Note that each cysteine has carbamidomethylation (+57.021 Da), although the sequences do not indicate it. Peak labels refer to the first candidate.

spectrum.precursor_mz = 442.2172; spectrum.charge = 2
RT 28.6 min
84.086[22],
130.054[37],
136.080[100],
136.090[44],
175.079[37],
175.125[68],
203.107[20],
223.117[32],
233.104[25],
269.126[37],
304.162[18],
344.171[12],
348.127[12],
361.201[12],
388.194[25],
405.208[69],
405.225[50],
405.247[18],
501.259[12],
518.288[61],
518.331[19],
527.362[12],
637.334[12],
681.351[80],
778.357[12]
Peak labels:
y2 +ER	304.162
y3 +T	405.208
y4 +L	518.288
y5 +Y	681.351
y4-17	501.259
Sequence: DSYLTER, probability 99%
Chemical formula: C37H58N10O15; Calculated mass: 882.4083 Da; Error: +13.0 ppm; Cleavages seen: 4 of 6; Measured neutral mass: 882.420 Da; Order not fixed by the main ion series: D1-S2, E6-R7

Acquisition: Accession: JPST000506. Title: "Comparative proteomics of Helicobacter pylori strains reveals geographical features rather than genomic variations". The digest was prepared with trypsin.